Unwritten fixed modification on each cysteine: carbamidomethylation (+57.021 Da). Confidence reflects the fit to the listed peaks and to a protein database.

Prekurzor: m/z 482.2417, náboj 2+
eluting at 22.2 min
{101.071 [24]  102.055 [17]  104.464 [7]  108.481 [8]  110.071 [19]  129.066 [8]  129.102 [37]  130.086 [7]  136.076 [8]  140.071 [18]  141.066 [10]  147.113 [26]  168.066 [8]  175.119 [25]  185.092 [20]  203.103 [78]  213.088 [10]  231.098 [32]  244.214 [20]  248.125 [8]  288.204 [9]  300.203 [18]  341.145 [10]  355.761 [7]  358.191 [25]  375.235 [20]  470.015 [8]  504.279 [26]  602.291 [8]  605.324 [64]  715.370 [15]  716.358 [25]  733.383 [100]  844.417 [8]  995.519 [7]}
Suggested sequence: TEQTESLR
P(correct): 0.99
Formula: C38H66N12O17
Share of listed intensity explained: 66%
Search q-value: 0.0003
Protein match: Chaperone DnaJ C-terminal domain-containing protein (EHI_121060, C4M7R0)
Position in protein: 617-624
Neutral mass: 962.469 Da
Order not fixed by the main ion series: T1-E2
Peaks accounted for: 733.383 [y6+] | 203.103 [a2+] | 605.324 [y5+] | 231.098 [b2+] | 504.279 [y4+] | 716.358 [y6-NH3+] | 175.119 [y1+] | 358.191 [y6-H2O++] | 101.071 [Q immonium] | 375.235 [y3+] | 102.055 [E immonium] | 715.370 [y6-H2O+] | 213.088 [b2-H2O+] | 341.145 [b3-H2O+] | 288.204 [y2+] | 844.417 [y7-H2O+]

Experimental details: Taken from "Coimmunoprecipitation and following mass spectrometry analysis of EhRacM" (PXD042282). The sample was prepared from Entamoeba histolytica HM-1:IMSS. Protein cleavage by trypsin. Data acquired on Orbitrap Fusion Lumos.